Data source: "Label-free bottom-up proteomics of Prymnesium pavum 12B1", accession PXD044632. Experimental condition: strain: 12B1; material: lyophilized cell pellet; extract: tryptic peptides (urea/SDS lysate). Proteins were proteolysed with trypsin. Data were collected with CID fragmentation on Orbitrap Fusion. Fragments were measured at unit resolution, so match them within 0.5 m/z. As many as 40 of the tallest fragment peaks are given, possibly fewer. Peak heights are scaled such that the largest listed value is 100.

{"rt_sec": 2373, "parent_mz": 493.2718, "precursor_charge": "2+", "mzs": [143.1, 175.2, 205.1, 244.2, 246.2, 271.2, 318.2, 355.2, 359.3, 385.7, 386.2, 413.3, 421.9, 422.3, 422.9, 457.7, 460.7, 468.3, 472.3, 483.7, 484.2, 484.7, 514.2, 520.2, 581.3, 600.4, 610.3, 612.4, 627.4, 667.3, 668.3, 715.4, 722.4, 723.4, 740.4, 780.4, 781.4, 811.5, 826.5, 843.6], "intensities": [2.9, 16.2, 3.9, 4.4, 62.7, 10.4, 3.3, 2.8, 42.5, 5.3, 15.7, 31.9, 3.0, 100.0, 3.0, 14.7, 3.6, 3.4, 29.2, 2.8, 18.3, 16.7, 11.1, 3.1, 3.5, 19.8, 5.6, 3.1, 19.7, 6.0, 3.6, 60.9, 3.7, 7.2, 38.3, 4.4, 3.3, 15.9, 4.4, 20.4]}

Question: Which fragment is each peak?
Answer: 143.1 is b2+; 175.2 is y1+; 246.2 is y2+; 271.2 is b3+; 359.3 is y3+; 386.2 is b4+; 413.3 is y7-H2O++; 422.3 is y7++; 457.7 is y8++; 472.3 is y4+; 484.2 is parent-H2O++; 514.2 is b5+; 600.4 is y5+; 610.3 is b6-NH3+; 627.4 is b6+; 715.4 is y6+; 722.4 is b7-H2O+; 723.4 is b7-NH3+; 740.4 is b7+; 811.5 is b8+; 826.5 is y7-NH3+; 843.6 is y7+

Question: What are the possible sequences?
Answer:
1. AAQDQLLAR 0.99

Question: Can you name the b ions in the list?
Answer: b2, b3, b4, b5, b6, b7 and b8.

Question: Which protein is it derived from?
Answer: Fructose-bisphosphate aldolase (AB1Y20_009812, A0AB34K5M0), residues 356 to 364.

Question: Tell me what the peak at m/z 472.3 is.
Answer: At m/z 472.3 the ion is y4+, which denotes the last 4 residues (LLAR), charge 1+.